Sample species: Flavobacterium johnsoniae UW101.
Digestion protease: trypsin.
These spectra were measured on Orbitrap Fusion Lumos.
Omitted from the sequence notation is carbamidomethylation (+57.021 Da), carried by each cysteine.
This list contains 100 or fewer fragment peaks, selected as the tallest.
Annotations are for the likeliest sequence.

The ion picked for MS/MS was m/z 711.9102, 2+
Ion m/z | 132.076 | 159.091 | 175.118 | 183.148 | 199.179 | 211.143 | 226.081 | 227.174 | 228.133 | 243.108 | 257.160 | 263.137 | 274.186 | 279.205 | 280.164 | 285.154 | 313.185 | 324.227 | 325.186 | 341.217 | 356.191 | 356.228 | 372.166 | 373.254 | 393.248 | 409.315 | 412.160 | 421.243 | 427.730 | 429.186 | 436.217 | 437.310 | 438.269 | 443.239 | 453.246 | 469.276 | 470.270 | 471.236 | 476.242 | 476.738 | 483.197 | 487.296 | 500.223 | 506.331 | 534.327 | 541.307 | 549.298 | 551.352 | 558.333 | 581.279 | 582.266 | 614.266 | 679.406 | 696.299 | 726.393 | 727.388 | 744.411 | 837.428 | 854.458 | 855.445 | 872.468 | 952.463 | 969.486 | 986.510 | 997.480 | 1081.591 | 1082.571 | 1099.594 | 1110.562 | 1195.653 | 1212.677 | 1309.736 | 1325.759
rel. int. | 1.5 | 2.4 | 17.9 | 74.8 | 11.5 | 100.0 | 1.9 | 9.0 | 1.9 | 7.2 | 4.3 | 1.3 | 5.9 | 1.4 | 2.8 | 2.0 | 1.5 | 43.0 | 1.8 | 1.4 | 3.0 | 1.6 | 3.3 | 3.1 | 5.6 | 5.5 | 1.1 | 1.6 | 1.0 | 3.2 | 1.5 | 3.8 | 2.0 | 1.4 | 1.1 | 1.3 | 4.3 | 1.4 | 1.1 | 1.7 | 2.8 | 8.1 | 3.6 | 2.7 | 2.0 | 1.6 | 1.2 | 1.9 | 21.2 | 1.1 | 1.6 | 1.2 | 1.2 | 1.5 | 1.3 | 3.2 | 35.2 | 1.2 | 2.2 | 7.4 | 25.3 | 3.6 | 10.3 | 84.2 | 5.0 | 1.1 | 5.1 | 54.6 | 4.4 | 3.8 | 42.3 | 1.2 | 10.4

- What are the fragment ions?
  - y1+, 175.12
- y2+, 274.19
- y3+, 373.25
- y4+, 487.30
- y5+, 558.33
- y6+, 744.41
- y7+, 872.47
- y8+, 986.51
- y9+, 1099.59
- y10+, 1212.68
- y11+, 1325.76
- b2+, 211.14
- b3+, 324.23
- b4+, 437.31
- b5+, 551.35
- b6+, 679.41
- y2-NH3+, 257.16
- y3-NH3+, 356.23
- y4-NH3+, 470.27
- y5-NH3+, 541.31
- y6-NH3+, 727.39
- y7-NH3+, 855.45
- y8-NH3+, 969.49
- y9-NH3+, 1082.57
- y10-NH3+, 1195.65
- b5-NH3+, 534.33
- a2+, 183.15
- a4+, 409.32
- LL-CO internal, 199.18
- LL internal, 227.17
- IN internal, 228.13
- NQ internal, 243.11
- ANV internal, 285.15
- NVV internal, 313.19
- LIN internal, 341.22
- INQ internal, 356.19
- WAN internal, 372.17
- NQW internal, 429.19
- LINQ internal, 469.28
- WANV internal, 471.24
- NQWA internal, 500.22
- immonium W, 159.09

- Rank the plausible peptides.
    PLLINQWANVVR (prob. 0.99)

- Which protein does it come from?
  Proline--tRNA ligase (proS, A5FA31), residues 144 to 155.